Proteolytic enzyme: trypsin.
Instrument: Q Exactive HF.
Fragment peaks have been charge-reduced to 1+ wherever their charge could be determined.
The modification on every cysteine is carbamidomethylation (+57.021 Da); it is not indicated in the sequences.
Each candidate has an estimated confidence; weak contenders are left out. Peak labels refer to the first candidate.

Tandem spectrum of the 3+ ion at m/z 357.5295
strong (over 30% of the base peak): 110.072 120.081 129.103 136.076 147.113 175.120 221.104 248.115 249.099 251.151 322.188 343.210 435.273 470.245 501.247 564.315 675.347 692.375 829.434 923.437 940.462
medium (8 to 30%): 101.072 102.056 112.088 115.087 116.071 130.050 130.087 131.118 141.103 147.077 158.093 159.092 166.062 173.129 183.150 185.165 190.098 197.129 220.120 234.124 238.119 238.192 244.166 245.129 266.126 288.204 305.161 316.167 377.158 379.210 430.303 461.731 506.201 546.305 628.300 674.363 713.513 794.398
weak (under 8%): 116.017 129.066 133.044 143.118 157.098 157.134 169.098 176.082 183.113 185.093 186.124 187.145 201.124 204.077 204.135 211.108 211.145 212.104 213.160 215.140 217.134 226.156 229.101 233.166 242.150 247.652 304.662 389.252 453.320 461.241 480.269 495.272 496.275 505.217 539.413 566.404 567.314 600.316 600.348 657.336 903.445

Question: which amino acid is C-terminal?
Arginine, symbol R.

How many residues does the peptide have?
Length: 8 residues.

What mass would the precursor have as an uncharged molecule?
M = (m/z − 1.00728) × 3 = 1069.567 Da.

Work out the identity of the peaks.
175.120,y1 +R
322.188,y2 +F
435.273,y3 +L
564.315,y4 +E
692.375,y5 +Q
829.434,y6 +H
242.150,b2 +LQ
379.210,b3 +H
158.093,y1-NH3
305.161,y2-NH3
546.305,y4-H2O
674.363,y5-H2O
675.347,y5-NH3
940.462,y7-NH3
470.245,y7-H2O^2
101.072,immonium Q
102.056,immonium E
110.072,immonium H
112.088,immonium R-NH3
120.081,immonium F

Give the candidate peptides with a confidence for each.
LQHQELFR
Confidence: firm, 99%